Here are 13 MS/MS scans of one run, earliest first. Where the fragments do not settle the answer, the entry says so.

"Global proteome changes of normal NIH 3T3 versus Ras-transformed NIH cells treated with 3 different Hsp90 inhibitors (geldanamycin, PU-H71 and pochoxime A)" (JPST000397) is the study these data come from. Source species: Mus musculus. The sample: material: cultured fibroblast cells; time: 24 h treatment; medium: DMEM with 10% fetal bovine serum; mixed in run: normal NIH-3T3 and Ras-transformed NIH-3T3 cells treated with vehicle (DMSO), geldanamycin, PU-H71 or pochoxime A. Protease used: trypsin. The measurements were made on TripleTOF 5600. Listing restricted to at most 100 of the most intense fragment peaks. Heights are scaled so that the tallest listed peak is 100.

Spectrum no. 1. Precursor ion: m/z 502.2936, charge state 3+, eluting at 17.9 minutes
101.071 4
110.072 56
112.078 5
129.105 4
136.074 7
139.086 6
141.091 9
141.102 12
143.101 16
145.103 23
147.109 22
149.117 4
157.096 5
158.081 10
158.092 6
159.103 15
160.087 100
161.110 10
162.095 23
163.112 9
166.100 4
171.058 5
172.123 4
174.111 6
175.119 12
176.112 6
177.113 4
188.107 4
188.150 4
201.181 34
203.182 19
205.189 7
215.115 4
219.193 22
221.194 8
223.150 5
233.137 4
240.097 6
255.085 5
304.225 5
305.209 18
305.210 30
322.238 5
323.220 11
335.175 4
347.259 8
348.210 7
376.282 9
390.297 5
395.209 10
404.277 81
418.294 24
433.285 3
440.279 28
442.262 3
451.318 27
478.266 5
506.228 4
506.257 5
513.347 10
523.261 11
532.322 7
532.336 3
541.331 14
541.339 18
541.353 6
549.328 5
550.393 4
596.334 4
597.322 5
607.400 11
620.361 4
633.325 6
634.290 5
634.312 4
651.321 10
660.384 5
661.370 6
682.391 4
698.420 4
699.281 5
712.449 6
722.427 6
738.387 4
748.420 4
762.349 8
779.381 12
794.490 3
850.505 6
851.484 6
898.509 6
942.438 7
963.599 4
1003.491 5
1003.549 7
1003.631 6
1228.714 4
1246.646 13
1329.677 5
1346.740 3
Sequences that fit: none found

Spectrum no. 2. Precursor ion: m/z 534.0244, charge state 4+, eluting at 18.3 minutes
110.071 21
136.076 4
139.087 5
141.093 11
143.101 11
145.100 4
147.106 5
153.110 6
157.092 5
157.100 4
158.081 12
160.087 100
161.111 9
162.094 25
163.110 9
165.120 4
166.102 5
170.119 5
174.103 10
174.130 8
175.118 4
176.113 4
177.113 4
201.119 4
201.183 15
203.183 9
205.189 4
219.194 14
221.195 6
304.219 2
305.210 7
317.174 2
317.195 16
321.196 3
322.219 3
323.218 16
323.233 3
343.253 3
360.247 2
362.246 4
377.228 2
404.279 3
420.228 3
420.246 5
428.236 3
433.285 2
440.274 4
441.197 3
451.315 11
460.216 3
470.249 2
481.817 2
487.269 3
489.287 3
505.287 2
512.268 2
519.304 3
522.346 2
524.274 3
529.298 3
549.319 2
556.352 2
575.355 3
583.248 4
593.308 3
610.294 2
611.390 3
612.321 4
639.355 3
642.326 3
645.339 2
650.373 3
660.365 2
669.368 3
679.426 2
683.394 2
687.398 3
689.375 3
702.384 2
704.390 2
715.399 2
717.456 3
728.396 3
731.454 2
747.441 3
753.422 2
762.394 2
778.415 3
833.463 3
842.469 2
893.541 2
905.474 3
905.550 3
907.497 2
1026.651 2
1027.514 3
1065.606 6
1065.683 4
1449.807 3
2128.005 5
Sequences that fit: no peptide assigned

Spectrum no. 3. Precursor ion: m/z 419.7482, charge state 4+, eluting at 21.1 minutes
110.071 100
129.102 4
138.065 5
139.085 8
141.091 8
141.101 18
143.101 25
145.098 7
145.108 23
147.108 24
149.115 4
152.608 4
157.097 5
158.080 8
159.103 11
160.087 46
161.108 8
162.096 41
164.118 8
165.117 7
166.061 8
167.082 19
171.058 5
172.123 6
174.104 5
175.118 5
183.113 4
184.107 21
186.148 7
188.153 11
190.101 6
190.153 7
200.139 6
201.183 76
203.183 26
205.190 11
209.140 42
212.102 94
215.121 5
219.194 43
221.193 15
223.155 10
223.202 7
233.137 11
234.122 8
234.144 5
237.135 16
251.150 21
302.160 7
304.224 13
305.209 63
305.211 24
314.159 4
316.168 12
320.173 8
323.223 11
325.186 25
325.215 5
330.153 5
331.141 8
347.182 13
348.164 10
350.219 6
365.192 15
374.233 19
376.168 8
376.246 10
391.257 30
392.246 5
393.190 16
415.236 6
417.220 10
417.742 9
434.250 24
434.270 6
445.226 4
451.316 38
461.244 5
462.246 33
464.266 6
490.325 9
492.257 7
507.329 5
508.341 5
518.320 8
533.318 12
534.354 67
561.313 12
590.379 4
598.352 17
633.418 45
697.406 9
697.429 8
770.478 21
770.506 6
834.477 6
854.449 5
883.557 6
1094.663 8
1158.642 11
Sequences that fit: {"[iTRAQ8plex]-NVPNLHVM[Oxidation]K[iTRAQ8plex]": 0.90}
Modified residues: an iTRAQ 8-plex tag on the N-terminus, oxidation on M8 and an iTRAQ 8-plex tag on K9 | Calculated mass: 1674.9701 Da | Intensity explained: 25%
Labelled peaks:
m/z 110.07: imm H
m/z 305.21: whole tag
m/z 391.26: a1+
m/z 417.74: y4++
m/z 451.32: y1+
m/z 490.33: a2+
m/z 518.32: b2+
m/z 534.35: y2-CH4SO+
m/z 598.35: y2+
m/z 633.42: y3-CH4SO+
m/z 770.48: y4-CH4SO+
m/z 834.48: y4+
m/z 883.56: y5-CH4SO+
m/z 1094.66: y7-CH4SO+
m/z 1158.64: y7+

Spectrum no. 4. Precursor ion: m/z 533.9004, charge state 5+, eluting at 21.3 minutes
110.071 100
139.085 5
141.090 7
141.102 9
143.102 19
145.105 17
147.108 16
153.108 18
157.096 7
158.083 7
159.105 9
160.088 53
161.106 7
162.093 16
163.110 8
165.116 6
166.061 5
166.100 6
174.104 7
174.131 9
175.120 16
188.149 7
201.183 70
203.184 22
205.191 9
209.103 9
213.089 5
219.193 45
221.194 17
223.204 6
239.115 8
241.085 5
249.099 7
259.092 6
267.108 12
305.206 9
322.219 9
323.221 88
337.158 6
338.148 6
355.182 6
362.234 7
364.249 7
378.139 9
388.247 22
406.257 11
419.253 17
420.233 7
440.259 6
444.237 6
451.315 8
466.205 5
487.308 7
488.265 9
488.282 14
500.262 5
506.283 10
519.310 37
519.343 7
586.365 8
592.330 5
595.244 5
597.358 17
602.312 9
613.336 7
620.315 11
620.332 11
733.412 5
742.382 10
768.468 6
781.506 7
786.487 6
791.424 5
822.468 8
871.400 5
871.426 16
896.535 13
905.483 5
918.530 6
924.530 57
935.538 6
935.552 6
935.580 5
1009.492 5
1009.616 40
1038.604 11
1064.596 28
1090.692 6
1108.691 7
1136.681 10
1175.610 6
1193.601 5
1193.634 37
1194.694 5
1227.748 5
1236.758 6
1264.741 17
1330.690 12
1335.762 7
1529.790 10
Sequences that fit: unidentified

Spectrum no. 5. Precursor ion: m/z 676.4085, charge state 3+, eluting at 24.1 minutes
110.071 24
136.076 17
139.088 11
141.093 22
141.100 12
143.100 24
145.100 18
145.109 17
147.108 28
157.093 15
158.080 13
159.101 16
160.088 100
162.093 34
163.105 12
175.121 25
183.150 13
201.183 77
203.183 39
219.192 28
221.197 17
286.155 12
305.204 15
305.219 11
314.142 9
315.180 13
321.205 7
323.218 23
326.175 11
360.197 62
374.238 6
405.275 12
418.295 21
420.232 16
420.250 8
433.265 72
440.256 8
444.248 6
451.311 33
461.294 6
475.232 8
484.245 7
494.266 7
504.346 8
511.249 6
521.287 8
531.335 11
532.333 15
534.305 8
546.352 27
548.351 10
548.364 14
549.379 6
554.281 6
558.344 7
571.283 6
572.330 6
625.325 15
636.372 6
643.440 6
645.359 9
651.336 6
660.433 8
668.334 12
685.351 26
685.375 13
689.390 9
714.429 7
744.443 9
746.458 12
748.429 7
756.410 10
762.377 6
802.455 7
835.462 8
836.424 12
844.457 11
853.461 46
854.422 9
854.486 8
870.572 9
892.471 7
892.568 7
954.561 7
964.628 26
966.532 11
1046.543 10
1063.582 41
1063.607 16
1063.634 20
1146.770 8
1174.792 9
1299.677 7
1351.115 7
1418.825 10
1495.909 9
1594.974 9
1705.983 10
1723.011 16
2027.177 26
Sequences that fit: {"[iTRAQ8plex]-QVK[iTRAQ8plex]PLPAPLDGQR": 0.99}
Modified residues: an iTRAQ 8-plex tag on the N-terminus and an iTRAQ 8-plex tag on K3 | Calculated mass: 2026.2149 Da | Intensity explained: 28% | Protein: U4/U6 small nuclear ribonucleoprotein Prp31 (Prpf31, Q8CCF0) | Taxon: Mus musculus
Labelled peaks:
m/z 175.12: y1+
m/z 286.16: y2-NH3+
m/z 360.20: y3+
m/z 405.28: a1+
m/z 433.27: b1+
m/z 475.23: y4+
m/z 494.27: int(PAPLD)
m/z 504.35: a2+
m/z 511.25: int(PLDGQ)
m/z 532.33: b2+
m/z 571.28: y5-NH3+
m/z 668.33: y6-NH3+
m/z 685.35: y6+
m/z 756.41: y7+
m/z 836.42: y8-NH3+
m/z 853.46: y8+
m/z 964.63: b3+
m/z 966.53: y9+
m/z 1046.54: y10-NH3+
m/z 1063.58: y10+
m/z 1174.79: b5+
m/z 1495.91: y11+
m/z 1594.97: y12+

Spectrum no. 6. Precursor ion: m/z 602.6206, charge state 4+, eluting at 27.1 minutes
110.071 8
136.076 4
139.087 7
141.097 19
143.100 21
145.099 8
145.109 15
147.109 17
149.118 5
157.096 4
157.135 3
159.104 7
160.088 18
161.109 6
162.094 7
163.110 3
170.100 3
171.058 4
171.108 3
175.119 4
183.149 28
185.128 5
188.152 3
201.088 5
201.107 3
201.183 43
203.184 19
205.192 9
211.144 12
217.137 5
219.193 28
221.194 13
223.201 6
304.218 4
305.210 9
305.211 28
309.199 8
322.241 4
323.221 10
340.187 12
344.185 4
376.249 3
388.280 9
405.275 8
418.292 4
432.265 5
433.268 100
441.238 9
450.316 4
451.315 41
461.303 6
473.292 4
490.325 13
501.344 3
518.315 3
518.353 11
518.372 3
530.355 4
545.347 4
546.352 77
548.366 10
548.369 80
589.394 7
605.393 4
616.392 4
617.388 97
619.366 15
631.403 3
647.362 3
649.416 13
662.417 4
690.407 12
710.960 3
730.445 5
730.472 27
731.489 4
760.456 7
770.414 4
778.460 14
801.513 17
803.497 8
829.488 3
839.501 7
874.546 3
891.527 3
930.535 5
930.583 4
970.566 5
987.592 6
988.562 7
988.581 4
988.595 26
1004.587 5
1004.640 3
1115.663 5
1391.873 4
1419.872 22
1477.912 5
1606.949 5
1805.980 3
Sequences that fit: {"[iTRAQ8plex]-QLALAEGK[iTRAQ8plex]PIETPK[iTRAQ8plex]": 0.99}
Modified residues: an iTRAQ 8-plex tag on the N-terminus, an iTRAQ 8-plex tag on K8 and an iTRAQ 8-plex tag on K14 | Calculated mass: 2406.4614 Da | Intensity explained: 60% | Protein: Methionine--tRNA ligase, cytoplasmic (Mars1, Q68FL6) | Taxon: Mus musculus
Labelled peaks:
m/z 183.15: int(PI-CO)
m/z 185.13: int(LA)
m/z 201.09: int(AE)
m/z 211.14: int(PI)
m/z 305.21: whole tag
m/z 340.19: int(PIE)
m/z 405.28: a1+
m/z 433.27: b1+
m/z 451.32: y1+
m/z 490.33: int(GK[iTRAQ8plex])
m/z 518.35: a2+
m/z 530.36: y2-H2O+
m/z 546.35: b2+
m/z 548.37: y2+
m/z 589.39: a3+
m/z 617.39: b3+
m/z 619.37: int(EGK[iTRAQ8plex])
m/z 631.40: y3-H2O+
m/z 649.42: y3+
m/z 690.41: int(AEGK[iTRAQ8plex])
m/z 710.96: y7++
m/z 730.45: y8-H2O++
m/z 730.47: b4+
m/z 760.46: y4-H2O+
m/z 778.46: y4+
m/z 801.51: b5+
m/z 839.50: y10++
m/z 988.60: y6+
m/z 1391.87: a8+
m/z 1419.87: b8+
m/z 1477.91: y8+
m/z 1606.95: y9+

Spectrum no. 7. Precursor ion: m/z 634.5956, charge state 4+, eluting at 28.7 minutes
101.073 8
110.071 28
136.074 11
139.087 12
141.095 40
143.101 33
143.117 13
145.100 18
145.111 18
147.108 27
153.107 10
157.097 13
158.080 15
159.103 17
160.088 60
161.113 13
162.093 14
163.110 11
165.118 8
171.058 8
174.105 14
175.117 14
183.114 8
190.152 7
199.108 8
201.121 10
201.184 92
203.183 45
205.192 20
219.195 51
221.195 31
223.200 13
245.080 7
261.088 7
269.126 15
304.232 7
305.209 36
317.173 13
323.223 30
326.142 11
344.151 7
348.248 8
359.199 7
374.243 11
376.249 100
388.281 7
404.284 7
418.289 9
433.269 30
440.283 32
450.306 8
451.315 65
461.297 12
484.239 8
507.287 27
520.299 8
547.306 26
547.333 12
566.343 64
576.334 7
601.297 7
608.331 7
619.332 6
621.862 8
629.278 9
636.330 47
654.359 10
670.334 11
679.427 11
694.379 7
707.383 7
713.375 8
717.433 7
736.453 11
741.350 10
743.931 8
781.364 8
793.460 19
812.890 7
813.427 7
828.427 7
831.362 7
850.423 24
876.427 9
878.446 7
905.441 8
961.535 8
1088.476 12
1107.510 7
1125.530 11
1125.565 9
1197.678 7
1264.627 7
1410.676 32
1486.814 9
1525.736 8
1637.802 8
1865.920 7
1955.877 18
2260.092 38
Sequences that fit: unassigned

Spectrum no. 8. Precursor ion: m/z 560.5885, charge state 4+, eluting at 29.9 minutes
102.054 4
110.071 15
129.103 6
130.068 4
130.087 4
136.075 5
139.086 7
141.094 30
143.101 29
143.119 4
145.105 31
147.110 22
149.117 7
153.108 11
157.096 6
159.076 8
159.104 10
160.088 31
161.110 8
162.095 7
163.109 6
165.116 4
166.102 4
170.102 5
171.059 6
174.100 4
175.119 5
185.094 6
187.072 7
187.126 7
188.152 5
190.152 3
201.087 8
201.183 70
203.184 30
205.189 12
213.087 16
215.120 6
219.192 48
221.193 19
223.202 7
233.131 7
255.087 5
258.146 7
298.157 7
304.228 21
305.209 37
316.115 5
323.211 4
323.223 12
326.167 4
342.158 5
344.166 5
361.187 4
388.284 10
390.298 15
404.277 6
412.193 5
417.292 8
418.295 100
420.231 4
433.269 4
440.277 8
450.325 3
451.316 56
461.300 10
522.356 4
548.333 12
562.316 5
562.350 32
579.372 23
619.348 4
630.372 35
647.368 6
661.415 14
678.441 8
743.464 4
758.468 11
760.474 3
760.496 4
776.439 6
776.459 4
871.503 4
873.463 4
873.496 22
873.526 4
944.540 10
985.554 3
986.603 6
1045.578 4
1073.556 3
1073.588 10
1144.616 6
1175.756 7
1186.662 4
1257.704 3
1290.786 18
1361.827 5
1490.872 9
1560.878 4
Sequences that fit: {"[iTRAQ8plex]-LPDLK[iTRAQ8plex]DAEAVQK[iTRAQ8plex]": 0.99}
Modified residues: an iTRAQ 8-plex tag on the N-terminus, an iTRAQ 8-plex tag on K5 and an iTRAQ 8-plex tag on K12 | Calculated mass: 2238.3352 Da | Intensity explained: 35% | Protein: Mitochondrial import receptor subunit TOM20 homolog (Tomm20, Q9DCC8) | Taxon: Mus musculus
Labelled peaks:
m/z 102.05: imm E
m/z 305.21: whole tag
m/z 316.12: int(DAE)
m/z 326.17: int(PDL)
m/z 390.30: a1+
m/z 418.30: b1+
m/z 451.32: y1+
m/z 562.35: y2-NH3+
m/z 579.37: y2+
m/z 630.37: b3+
m/z 661.42: y3-NH3+
m/z 678.44: y3+
m/z 743.46: b4+
m/z 758.47: int(PDLK[iTRAQ8plex])
m/z 776.44: int(DLK[iTRAQ8plex]D)
m/z 873.50: int(PDLK[iTRAQ8plex]D)
m/z 1175.76: b5+
m/z 1290.79: b6+
m/z 1361.83: b7+
m/z 1490.87: b8+

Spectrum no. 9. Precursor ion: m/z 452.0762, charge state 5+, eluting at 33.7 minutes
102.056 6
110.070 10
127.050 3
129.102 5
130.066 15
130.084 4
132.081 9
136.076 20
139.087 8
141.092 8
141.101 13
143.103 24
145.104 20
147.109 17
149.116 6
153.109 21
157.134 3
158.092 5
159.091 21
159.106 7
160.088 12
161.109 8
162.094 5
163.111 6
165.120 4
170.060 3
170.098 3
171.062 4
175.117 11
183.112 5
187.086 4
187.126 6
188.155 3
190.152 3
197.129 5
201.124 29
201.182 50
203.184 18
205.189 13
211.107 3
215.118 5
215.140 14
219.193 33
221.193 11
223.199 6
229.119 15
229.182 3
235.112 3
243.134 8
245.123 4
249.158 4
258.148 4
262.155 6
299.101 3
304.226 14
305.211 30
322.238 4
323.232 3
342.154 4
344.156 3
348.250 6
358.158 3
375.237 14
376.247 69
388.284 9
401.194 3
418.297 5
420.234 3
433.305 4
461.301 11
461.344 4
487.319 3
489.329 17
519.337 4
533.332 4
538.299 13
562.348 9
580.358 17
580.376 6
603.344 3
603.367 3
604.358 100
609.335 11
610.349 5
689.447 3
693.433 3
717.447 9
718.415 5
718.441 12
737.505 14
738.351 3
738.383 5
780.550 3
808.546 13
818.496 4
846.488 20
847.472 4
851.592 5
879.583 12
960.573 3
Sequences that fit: {"[iTRAQ8plex]-ALDLELK[iTRAQ8plex]GDIEK[iTRAQ8plex]": 0.99}
Modified residues: an iTRAQ 8-plex tag on the N-terminus, an iTRAQ 8-plex tag on K7 and an iTRAQ 8-plex tag on K12 | Calculated mass: 2255.3505 Da | Intensity explained: 31% | Protein: Annexin A1 (Anxa1, P10107) | Taxon: Mus musculus
Labelled peaks:
m/z 102.06: imm E
m/z 305.21: whole tag
m/z 348.25: a1+
m/z 358.16: int(DLE)
m/z 376.25: b1+
m/z 433.31: y1-H2O+
m/z 461.34: a2+
m/z 489.33: b2+
m/z 562.35: y2-H2O+
m/z 580.36: y2+
m/z 604.36: b3+
m/z 689.45: a4+
m/z 693.43: y3+
m/z 717.45: b4+
m/z 718.44: int(LK[iTRAQ8plex]GD)
m/z 818.50: y9-NH3++
m/z 846.49: b5+
m/z 847.47: y5-H2O+

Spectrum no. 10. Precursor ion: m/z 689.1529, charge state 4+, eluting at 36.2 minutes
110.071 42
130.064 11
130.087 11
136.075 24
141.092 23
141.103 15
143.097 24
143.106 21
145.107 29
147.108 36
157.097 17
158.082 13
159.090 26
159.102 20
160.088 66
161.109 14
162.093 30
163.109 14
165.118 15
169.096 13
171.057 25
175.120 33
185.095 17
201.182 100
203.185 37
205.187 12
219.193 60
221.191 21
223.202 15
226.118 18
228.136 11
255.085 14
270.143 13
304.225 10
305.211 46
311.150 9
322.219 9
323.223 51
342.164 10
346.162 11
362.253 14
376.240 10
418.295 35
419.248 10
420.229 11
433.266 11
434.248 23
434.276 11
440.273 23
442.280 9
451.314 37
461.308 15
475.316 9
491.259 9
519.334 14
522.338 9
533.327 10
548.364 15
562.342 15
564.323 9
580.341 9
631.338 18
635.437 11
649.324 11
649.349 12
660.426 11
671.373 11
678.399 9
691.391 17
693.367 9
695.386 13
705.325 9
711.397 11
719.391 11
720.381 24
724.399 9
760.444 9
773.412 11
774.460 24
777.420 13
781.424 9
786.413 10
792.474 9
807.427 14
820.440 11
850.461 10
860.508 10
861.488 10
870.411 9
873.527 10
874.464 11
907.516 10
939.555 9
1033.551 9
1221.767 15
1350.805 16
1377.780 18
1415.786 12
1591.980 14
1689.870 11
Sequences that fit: {"[iTRAQ8plex]-LLEK[iTRAQ8plex]EEIQAGVAVANEK[iTRAQ8plex]": 0.55}
Labelled peaks:
m/z 305.21: whole tag
m/z 418.30: b1+
m/z 451.31: y1+
m/z 562.34: y2-H2O+
m/z 660.43: b3+
m/z 860.51: b10++
m/z 1221.77: b5+
m/z 1350.81: b6+

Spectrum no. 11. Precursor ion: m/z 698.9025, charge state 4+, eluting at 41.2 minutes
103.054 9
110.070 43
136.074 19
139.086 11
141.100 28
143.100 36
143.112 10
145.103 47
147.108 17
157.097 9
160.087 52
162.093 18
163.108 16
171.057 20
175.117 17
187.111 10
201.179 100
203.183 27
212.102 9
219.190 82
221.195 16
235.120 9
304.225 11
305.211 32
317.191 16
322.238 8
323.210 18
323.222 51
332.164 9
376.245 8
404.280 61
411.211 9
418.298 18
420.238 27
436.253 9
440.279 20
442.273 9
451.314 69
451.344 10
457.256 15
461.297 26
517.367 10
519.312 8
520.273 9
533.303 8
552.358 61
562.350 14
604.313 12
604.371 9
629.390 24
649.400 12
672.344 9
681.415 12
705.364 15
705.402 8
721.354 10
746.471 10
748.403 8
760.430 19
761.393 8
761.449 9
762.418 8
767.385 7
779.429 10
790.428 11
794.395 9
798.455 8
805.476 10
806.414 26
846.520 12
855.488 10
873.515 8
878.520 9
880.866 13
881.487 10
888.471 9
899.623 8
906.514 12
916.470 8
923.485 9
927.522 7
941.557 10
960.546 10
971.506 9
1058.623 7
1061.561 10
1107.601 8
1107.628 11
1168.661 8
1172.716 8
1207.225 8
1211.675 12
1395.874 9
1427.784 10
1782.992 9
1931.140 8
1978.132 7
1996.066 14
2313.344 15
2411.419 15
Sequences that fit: no confident match

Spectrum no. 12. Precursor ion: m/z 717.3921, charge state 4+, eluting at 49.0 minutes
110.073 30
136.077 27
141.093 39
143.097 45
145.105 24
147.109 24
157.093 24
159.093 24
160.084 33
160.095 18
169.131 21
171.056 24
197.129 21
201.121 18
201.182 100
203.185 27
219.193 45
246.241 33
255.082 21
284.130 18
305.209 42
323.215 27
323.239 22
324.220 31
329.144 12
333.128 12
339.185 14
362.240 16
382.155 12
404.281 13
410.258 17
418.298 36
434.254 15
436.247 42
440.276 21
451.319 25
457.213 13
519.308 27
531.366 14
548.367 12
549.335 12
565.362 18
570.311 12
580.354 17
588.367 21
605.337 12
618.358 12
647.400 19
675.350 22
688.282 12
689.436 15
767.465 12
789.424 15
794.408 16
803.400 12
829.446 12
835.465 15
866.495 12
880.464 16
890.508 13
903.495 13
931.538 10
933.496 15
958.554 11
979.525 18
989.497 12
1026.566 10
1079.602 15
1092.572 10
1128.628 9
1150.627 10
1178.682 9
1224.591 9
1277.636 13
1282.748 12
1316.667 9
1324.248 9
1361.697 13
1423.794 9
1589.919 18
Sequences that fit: none found

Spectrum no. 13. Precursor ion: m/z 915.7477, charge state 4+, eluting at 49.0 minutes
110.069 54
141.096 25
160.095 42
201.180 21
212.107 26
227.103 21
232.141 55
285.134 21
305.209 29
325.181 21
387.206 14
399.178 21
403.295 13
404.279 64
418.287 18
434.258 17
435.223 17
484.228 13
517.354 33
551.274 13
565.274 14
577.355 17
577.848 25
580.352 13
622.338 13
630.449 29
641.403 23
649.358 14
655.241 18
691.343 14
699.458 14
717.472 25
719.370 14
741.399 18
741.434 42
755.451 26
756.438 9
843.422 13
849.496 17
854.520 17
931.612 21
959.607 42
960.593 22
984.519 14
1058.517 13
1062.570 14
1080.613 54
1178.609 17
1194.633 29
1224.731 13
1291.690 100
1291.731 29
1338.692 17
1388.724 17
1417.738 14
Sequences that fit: {"[iTRAQ8plex]-VLLSLEHGVWAPNLHFHNPNPEIPALLDGR": 0.90}
Modified residues: an iTRAQ 8-plex tag on the N-terminus | Calculated mass: 3658.9679 Da | Intensity explained: 52% | Protein: Fatty acid synthase (Fasn, P19096) | Taxon: Mus musculus
Labelled peaks:
m/z 110.07: imm H
m/z 227.10: int(PE)
m/z 232.14: y2+
m/z 285.13: int(HF)
m/z 399.18: int(FHN)
m/z 404.28: b1+
m/z 577.36: b8++
m/z 630.45: b3+
m/z 699.46: b4-H2O+
m/z 717.47: b4+
m/z 741.40: y20+++
m/z 741.43: y7+
m/z 755.45: b11++
m/z 854.52: y8+
m/z 931.61: a6+
m/z 959.61: b6+
m/z 1080.61: y10+
m/z 1194.63: y11+
m/z 1291.69: y12+
m/z 1388.72: y13-NH3+